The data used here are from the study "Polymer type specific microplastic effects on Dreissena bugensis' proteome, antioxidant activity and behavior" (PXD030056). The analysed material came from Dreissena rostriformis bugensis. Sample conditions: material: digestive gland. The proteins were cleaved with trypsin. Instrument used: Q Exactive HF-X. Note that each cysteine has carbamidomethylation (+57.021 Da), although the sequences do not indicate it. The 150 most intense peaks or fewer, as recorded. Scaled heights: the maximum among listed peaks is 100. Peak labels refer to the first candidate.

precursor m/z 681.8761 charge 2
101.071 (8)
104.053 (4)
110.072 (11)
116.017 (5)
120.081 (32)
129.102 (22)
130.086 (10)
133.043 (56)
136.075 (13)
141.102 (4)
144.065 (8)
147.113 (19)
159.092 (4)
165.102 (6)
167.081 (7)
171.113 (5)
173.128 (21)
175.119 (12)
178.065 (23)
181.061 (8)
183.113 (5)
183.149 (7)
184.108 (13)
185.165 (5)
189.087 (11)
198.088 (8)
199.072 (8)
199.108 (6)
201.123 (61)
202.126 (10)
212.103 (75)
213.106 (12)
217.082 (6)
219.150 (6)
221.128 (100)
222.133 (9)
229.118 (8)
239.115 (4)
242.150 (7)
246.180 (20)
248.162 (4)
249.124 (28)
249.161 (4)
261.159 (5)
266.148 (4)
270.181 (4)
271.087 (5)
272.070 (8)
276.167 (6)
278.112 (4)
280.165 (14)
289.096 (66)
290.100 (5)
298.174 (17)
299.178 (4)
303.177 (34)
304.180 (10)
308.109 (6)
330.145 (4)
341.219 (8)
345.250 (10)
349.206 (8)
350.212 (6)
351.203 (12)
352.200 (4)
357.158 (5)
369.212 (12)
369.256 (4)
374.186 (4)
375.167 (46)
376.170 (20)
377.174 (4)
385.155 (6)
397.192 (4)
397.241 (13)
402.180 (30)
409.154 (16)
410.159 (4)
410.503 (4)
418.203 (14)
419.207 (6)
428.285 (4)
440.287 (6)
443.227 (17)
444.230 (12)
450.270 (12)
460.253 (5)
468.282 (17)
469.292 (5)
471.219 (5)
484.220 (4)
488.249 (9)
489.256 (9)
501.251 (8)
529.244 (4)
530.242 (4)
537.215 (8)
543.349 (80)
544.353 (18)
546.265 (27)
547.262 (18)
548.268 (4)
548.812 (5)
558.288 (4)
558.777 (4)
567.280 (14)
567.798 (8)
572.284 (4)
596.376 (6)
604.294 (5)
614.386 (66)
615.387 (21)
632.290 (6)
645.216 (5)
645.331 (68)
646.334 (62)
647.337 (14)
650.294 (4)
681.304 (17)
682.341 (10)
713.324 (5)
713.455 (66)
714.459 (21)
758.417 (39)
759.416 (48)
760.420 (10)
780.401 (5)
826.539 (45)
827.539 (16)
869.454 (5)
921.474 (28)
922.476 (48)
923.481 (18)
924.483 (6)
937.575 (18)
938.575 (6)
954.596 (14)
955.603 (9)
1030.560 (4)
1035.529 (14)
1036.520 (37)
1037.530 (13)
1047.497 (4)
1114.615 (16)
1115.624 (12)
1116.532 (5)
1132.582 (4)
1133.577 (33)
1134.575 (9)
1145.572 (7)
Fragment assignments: 147.11 y1, 246.18 y2, 345.25 y3, 543.35 y5, 614.39 y6, 713.46 y7, 826.54 y8, 954.60 y9, 249.12 b2, 409.15 b3, 537.22 b4, 650.29 b5, 129.10 y1-H2O, 130.09 y1-NH3, 428.29 y4-H2O, 596.38 y6-H2O, 937.58 y9-NH3, 469.29 y9-NH3^2, 548.81 y10-H2O^2, 632.29 b5-H2O, 221.13 a2, 280.17 PTV-H2O internal, 298.17 PTV internal, 341.22 QLV internal, 369.21 VAPT internal, 402.18 CQL internal, 501.25 CQLV internal, 101.07 imm Q, 120.08 imm F, 133.04 imm C(cam), 222.13 a2 13C, 299.18 PTV internal 13C, 410.16 b3 13C, 544.35 y5 13C, 615.39 y6 13C, 714.46 y7 13C, 827.54 y8 13C, 938.58 y9-NH3 13C, 955.60 y9 13C
Top hit: TFCQLVAPTVVK - 0.99
Molecular formula: C62H103N15O17S
Calculated mass: 1361.7377 Da
Error: -0.0 ppm
Bonds covered: 9 of 11
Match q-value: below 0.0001
Probably mixed in: DLPNYIVQDAGR (2+), giving 175.12 y1, 229.12 b2, 303.18 y3, 418.20 y4, 546.27 y5, 645.33 y6, 758.42 y7, 921.47 y8